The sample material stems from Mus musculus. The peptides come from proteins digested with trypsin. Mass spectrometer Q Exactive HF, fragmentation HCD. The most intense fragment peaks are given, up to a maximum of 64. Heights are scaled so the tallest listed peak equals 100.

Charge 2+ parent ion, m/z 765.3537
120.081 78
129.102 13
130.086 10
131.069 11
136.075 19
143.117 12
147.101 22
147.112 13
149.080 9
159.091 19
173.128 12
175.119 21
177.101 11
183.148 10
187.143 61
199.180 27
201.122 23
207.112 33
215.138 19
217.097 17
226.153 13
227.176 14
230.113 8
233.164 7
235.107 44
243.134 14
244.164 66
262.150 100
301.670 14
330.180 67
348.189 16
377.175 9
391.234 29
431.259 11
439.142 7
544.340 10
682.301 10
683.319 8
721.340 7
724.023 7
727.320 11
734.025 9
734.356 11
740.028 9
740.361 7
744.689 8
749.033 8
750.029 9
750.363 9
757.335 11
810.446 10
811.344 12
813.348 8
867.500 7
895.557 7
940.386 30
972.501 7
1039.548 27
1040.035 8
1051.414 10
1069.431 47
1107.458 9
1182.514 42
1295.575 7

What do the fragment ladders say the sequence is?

The precursor, m/z 765.3537 with charge state 2+, has neutral mass 1528.693 Da.

In the y series, reading runs from the C-terminus and begins at water plus a proton (19.018):
y1 147.112: +128.094 = K
y2 244.164: +97.052 = P
y3 391.234: +147.070 = F
y5 682.301: +291.067 = a mass that would fit C(+57.02) + M
y6 811.344: +129.043 = E
y7 940.386: +129.042 = E
y8 1069.431: +129.045 = E
y9 1182.514: +113.083 = L/I
From the final y ion to the whole peptide (MH+): 347.19 = an open gap

b ladder from the N-terminus, baseline proton = 1.007:
b2 235.107: +234.100 = a mass that would fit A + Y, or F + S, or H + P
b3 348.189: +113.082 = L/I

Partial sequence: {234.100}LLEEE{291.067}FPK. L stands for leucine or isoleucine, which have the same mass.

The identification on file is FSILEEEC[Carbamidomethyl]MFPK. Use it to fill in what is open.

Gap 234.100 -> FS (234.100)
Gap 291.067 -> C[Carbamidomethyl]M (291.071)
Its calculated mass is 1528.694 Da, and the precursor gives 1528.693.

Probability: 99%
Fragment assignments: F immonium 120.081; y(1)-H2O 129.102; y(1)-NH3 130.086; y(1) 147.112; internal SI-CO 173.128; internal IL-CO 199.180; internal SI 201.122; a(2) 207.112; internal LE-CO 215.138; b(2)-H2O 217.097; y(2)-H2O 226.153; internal IL 227.176; b(2) 235.107; internal LE 243.134; y(2) 244.164; b(3)-H2O 330.180; b(3) 348.189; y(3) 391.234; internal C[Carbamidomethyl]MF 439.142; y(5) 682.301; y(6) 811.344; y(7) 940.386; y(8)-H2O 1051.414; y(8) 1069.431; y(9) 1182.514